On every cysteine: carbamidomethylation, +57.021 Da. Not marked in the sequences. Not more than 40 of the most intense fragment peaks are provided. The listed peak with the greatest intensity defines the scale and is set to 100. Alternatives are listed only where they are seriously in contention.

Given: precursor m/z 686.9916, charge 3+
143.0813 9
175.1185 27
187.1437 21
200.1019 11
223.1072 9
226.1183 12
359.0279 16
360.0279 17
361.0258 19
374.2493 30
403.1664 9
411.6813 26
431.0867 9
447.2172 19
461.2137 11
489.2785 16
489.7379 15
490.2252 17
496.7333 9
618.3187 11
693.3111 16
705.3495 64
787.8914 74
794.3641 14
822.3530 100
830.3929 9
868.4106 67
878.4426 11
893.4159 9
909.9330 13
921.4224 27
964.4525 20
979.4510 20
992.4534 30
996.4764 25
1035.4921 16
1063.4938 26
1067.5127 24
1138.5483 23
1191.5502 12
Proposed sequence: SGMRFNEVAAQYSEDKAR (0.99)
Modified residues: none
Theoretical neutral mass: 2057.9589 Da
Error: -2.9 ppm
Explained intensity: 70%
Taxon: Homo sapiens
Order not shown by the fragments: S1-N6, K16-A17
Fragment ions: 143.08 -> internal AA; 175.12 -> y1; 200.10 -> internal AQ; 374.25 -> y3; 403.17 -> b7-NH3^2; 411.68 -> b7^2; 461.21 -> b8^2; 489.28 -> y4; 489.74 -> y8-H2O^2; 490.23 -> y8-NH3^2; 496.73 -> b9^2; 618.32 -> y5; 693.31 -> b6; 705.35 -> y6; 794.36 -> a7; 822.35 -> b7; 868.41 -> y7; 921.42 -> b8; 979.45 -> y8-NH3; 992.45 -> b9; 996.48 -> y8; 1063.49 -> b10; 1067.51 -> y9; 1138.55 -> y10; 1191.55 -> b11

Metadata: Organism(s): Homo sapiens. Sample conditions: clinical group: rheumatoid arthritis; material: CD14+ monocytes; method: LC-MS/MS Q Exactive. The proteins were cleaved with trypsin. The data were collected using HCD fragmentation.